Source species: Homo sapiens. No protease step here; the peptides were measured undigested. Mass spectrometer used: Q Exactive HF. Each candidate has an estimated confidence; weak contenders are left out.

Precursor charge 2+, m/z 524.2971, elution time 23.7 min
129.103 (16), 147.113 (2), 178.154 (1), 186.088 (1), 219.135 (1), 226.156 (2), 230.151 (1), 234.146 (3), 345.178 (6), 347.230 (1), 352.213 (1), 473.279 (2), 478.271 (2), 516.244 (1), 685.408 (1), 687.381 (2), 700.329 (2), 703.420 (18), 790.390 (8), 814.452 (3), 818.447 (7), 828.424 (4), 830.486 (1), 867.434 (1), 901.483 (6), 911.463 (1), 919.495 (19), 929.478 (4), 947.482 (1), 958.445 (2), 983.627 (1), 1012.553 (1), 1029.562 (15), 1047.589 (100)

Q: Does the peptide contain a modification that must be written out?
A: None to report.

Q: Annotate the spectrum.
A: y1 +K at 147.113, y2 +S at 234.146, y3 +L at 347.230, y4 +M at 478.271, y6 +PK at 703.420, y6++ at 352.213, y7 +D at 818.447, y8 +T at 919.495, b2 +KT at 230.151, b3 +D at 345.178, b7 at 814.452, b8 +S at 901.483, y1-H2O at 129.103, y6-H2O at 685.408, prec at 1047.589

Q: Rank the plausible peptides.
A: KTDPKMLSK
Conf.: high

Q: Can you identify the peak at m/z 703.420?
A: m/z 703.420 is assigned as y6, that is, the last 6 residues (PKMLSK), charge 1+.

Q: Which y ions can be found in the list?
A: y1, y2, y3, y4, y6, y7 and y8.